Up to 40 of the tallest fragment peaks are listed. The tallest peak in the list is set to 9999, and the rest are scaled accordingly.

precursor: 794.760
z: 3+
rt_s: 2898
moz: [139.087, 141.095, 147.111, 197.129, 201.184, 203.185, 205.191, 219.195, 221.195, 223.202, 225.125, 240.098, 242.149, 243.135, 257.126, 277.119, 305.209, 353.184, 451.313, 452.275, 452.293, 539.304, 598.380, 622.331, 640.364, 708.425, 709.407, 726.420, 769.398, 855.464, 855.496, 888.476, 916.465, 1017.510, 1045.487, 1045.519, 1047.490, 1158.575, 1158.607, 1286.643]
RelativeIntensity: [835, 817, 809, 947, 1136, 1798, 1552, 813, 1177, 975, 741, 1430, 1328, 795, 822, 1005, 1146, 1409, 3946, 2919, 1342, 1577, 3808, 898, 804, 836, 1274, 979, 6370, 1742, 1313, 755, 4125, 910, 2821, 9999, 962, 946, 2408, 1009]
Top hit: (itraq8)-FSTEFELQQLEQFK(itraq8)
Est. probability: 0.99
Also possible: -
PTMs: an iTRAQ 8-plex tag on the N-terminus and an iTRAQ 8-plex tag on K14
Molecular formula: C96[13C]14H168N24[15N]2O32
Monoisotopic mass: 2381.2728 Da
Intensity explained: 65%
Bond coverage: 11 of 13
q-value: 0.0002
Protein: Aminopeptidase N (ANPEP, P79171)
Location: 910-923
Protein's organism: Felis catus
Neutral mass: 2381.258 Da
Peak identities: y1 +K(itraq8) 451.313; y2 +F 598.380; y4 +EQ 855.496; b1 +(itraq8)-F 452.275; b2 +S 539.304; b3 +T 640.364; b4 +E 769.398; b5 +F 916.465; b6 +E 1045.519; b7 +L 1158.607; b8 +Q 1286.643; y3-H2O 708.425; y3-NH3 709.407; a5 888.476; a6 1017.510; LQ internal 242.149; EL internal 243.135; EF internal 277.119; cleaved tag 305.209

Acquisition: Sample species: Felis catus. The digest was prepared with trypsin. Acquisition was done on TripleTOF 5600.